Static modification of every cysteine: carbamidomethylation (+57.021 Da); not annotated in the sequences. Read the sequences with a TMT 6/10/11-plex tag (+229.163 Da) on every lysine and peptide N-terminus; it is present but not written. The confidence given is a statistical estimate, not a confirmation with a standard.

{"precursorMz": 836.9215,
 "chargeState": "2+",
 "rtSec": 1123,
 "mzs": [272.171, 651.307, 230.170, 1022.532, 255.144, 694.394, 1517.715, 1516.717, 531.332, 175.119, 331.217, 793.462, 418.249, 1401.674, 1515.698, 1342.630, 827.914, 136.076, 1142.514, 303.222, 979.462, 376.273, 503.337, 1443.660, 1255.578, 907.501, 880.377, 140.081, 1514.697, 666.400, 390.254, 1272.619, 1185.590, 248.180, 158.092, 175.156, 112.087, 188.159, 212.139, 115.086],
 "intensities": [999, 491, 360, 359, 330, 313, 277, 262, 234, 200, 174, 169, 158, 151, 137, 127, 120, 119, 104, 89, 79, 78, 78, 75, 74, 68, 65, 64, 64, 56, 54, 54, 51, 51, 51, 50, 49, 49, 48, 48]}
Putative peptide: TSLYVNDYSEPR
Posterior probability: 0.99
Alternative assignments: none in contention
Modifications: only the fixed ones
Formula: C71[13C]4H114N17[15N]O25
Mass error: -1.3 ppm
Bond coverage: 11 of 11
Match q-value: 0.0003
Measured neutral mass: 1671.828 Da
Peak assignments:
ion	m/z
y1	175.12
y2	272.17
y5	651.31
y7	880.38
y9	1142.51
y10	1255.58
y11	1342.63
b1	331.22
b2	418.25
b3	531.33
b4	694.39
b5	793.46
b6	907.50
b7	1022.53
b8	1185.59
b9	1272.62
b10	1401.67
y1-NH3	158.09
y2-NH3	255.14
a1	303.22
a2	390.25
a3	503.34
a4	666.40
parent-H2O^2	827.91
Imm-R-NH3	112.09
Imm-Y	136.08
intact tag	230.17

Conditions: Species of origin: Gallus gallus. Sample conditions: strain: specific-pathogen-free chicken; material: bursa of Fabricius; fraction: 8. Proteins were cut into peptides with trypsin. Which instrument and fragmentation? Q Exactive Plus and HCD.